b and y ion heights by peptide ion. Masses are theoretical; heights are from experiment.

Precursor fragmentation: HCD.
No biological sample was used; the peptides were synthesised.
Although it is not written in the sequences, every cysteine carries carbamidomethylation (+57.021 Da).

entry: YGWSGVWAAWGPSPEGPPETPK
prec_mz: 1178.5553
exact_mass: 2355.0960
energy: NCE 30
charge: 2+
mz_values: [244.166, 345.213, 407.171, 650.293, 668.361, 725.383, 907.410, 951.478, 978.447, 1135.563, 1192.584, 1378.664, 1449.701, 1520.738]
intensity_values: [0.33, 0.07, 0.08, 0.11, 0.69, 0.55, 0.08, 0.48, 0.34, 0.88, 1.00, 0.45, 0.23, 0.10]
annotation: ["y2", "y3", "b3", "b6", "y6", "y7", "b8", "y9", "b9", "y11", "y12", "y13", "y14", "y15"]

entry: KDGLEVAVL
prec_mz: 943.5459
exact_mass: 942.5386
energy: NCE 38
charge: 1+
mz_values: [231.170, 244.129, 301.151, 414.235, 543.277, 642.346, 713.383]
intensity_values: [0.14, 1.00, 0.30, 0.33, 0.69, 0.52, 0.51]
annotation: ["y2", "b2", "b3", "b4", "b5", "b6", "b7"]

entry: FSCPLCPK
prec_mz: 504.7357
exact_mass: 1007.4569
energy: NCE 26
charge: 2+
mz_values: [147.113, 235.108, 244.166, 307.670, 387.685, 395.138, 404.196, 431.202, 517.280, 605.275, 614.333, 765.306, 774.364, 861.396]
intensity_values: [0.01, 0.16, 0.09, 0.03, 0.56, 0.08, 0.08, 0.06, 0.04, 0.01, 1.00, 0.01, 0.40, 0.24]
annotation: ["y1", "b2", "y2", "y5^2+", "y6^2+", "b3", "y3", "y7^2+", "y4", "b5", "y5", "b6", "y6", "y7"]

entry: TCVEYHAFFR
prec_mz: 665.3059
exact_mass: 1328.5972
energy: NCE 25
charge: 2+
mz_values: [175.119, 262.086, 322.187, 339.180, 361.154, 420.711, 469.256, 485.233, 490.197, 534.767, 540.293, 614.782, 653.260, 677.352, 790.319, 840.415, 861.356, 969.458, 1008.424, 1068.526, 1155.493, 1228.557]
intensity_values: [0.13, 0.86, 0.13, 0.01, 0.29, 0.05, 0.25, 0.08, 0.28, 0.45, 0.41, 0.50, 0.09, 0.71, 0.19, 0.66, 0.14, 1.00, 0.09, 0.99, 0.08, 0.03]
annotation: ["y1", "b2", "y2", "y5^2+", "b3", "y6^2+", "y3", "y7^2+", "b4", "y8^2+", "y4", "y9^2+", "b5", "y5", "b6", "y6", "b7", "y7", "b8", "y8", "b9", "y9"]

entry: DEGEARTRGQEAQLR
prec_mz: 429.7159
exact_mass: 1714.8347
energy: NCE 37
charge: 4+
mz_values: [175.119, 245.077, 288.203, 401.214, 405.562, 416.262, 429.241, 472.255, 487.299, 491.262, 529.789, 534.276, 616.341, 744.400, 801.421]
intensity_values: [0.54, 0.06, 0.18, 0.02, 0.03, 0.21, 0.69, 0.07, 0.25, 1.00, 0.18, 0.21, 0.12, 0.02, 0.07]
annotation: ["y1", "b2", "y2", "y7^2+", "y10^3+", "y3", "y11^3+", "y12^3+", "y4", "y13^3+", "y9^2+", "y14^3+", "y5", "y6", "y7"]

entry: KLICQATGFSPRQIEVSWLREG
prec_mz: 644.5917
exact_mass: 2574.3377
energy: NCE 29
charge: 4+
mz_values: [242.186, 357.702, 361.183, 408.226, 458.249, 474.267, 510.271, 515.301, 639.340, 643.360, 645.002, 660.346, 714.397, 735.397, 744.393, 747.378, 778.913, 800.935, 815.444, 816.422, 846.447, 852.447, 865.456, 872.466, 880.958, 914.991, 931.481, 958.507]
intensity_values: [0.08, 0.06, 0.17, 0.10, 0.05, 0.58, 0.09, 0.08, 0.07, 0.14, 1.00, 0.45, 0.22, 0.47, 0.17, 0.71, 0.29, 0.17, 0.14, 0.21, 0.38, 0.24, 0.74, 0.26, 0.53, 0.23, 0.39, 0.19]
annotation: ["b2", "b6^2+", "y3", "b7^2+", "y11^3+", "y4", "b9^2+", "b4", "b17^3+", "b5", "y17^3+", "y5", "b6", "y12^2+", "b13^2+", "y6", "y13^2+", "b14^2+", "b7", "y21^3+", "y7", "y14^2+", "b15^2+", "b8", "y15^2+", "b16^2+", "y16^2+", "b17^2+"]

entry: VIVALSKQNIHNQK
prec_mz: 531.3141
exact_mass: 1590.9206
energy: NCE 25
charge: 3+
mz_values: [147.113, 213.160, 312.228, 383.265, 389.214, 505.281, 526.273, 548.797, 605.339, 640.857, 690.391, 746.933, 881.459]
intensity_values: [0.02, 0.22, 0.03, 0.01, 0.01, 0.02, 0.07, 0.05, 0.10, 0.32, 1.00, 0.06, 0.01]
annotation: ["y1", "b2", "b3", "b4", "y3", "y8^2+", "y4", "y9^2+", "y10^2+", "y11^2+", "y12^2+", "y13^2+", "y7"]

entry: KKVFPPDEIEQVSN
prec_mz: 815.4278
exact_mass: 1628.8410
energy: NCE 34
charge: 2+
mz_values: [133.061, 220.093, 257.197, 356.266, 471.258, 503.334, 592.322, 600.387, 656.351, 705.885, 941.509, 1054.593, 1127.521, 1183.636]
intensity_values: [0.92, 0.81, 0.38, 0.31, 0.18, 1.00, 0.39, 0.17, 0.69, 0.19, 0.59, 0.29, 0.26, 0.43]
annotation: ["y1", "y2", "b2", "b3", "b8^2+", "b4", "b10^2+", "b5", "b11^2+", "b12^2+", "b8", "b9", "y10", "b10"]